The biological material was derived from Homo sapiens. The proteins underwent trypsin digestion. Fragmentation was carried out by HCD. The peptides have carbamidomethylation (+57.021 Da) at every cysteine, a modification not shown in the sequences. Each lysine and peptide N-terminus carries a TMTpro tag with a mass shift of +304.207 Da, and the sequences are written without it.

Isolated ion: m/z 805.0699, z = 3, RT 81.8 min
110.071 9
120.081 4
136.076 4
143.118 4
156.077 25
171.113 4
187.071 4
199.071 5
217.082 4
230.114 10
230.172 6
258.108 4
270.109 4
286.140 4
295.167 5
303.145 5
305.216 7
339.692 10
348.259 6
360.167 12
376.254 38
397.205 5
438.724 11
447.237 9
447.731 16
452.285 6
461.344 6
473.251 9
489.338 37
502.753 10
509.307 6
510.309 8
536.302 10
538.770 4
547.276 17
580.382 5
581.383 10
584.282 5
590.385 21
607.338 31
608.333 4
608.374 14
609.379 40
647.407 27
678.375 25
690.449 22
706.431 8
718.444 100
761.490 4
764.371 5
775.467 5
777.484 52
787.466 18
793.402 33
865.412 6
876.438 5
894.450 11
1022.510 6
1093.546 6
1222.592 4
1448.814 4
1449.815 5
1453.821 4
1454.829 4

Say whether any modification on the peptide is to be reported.
Negative.

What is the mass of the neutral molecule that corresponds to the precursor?
That works out to 2412.188 Da: (m/z − 1.00728) × 3.

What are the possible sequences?
SGSAADTQAVADAVTYQLGFH
Posterior probability: 99%
Alternative assignments: n/a

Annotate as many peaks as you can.
imm(H) at 110.071; imm(F) at 120.081; imm(Y) at 136.076; y(1) at 156.077; int SAA at 230.114; int AAD at 258.108; int VAD at 286.140; y(2) at 303.145; cleaved tag at 305.216; y(3) at 360.167; y(4) at 473.251; b(3) at 536.302; y(5)-17 at 584.282; b(4) at 607.338; b(5) at 678.375; y(6) at 764.371; b(6) at 793.402; b(7)-18 at 876.438; b(7) at 894.450; b(8) at 1022.510; b(9) at 1093.546

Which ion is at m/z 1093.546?
m/z 1093.546 is b(9): the first 9 residues (SGSAADTQA), charge 1+.

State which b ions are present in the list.
b3, b4, b5, b6, b7, b8 and b9.